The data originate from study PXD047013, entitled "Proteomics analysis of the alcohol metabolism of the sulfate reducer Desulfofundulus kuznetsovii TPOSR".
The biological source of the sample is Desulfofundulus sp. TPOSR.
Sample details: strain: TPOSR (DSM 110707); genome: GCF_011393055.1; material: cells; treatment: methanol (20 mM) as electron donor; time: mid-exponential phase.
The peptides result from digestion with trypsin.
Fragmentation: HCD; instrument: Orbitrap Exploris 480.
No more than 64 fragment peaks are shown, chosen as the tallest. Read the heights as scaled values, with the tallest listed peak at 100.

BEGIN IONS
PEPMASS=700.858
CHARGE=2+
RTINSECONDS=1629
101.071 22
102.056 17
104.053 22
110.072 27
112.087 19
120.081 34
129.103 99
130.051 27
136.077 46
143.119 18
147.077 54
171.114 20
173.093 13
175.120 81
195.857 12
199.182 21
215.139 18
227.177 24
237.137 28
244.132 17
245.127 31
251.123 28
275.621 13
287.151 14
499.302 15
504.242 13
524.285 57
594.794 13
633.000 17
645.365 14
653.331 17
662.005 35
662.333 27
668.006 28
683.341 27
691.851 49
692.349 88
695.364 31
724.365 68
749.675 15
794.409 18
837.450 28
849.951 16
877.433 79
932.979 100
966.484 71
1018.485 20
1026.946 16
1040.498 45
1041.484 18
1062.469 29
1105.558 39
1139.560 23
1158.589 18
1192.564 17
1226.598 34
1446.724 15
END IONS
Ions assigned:
175.120: y1
524.285: y4
653.331: y5
724.365: y6
837.450: y7
966.484: y8
877.433: b7
1040.498: b8
1139.560: b9
1226.598: b10
245.127: y2-NH3
1105.558: y9-NH3
251.123: a2
691.851: precursor-H2O 2+
692.349: precursor-NH3 2+
102.056: Imm-E
104.053: Imm-M
112.087: Imm-R-NH3
120.081: Imm-F
136.077: Imm-Y
Peptide: MFREIAEYVSR
Estimated confidence: 0.99
Could also be: -
Molecular formula: C62H97N17O18S
Monoisotopic mass: 1399.6918 Da
Intensity explained: 49%
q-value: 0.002
Protein match: Homocitrate synthase NifV (SAMN02745219_02409, A0A1M6IT90)
Location: 267-277
Termini: one end was not made by the enzyme
Order not fixed by the main ion series: M1-R3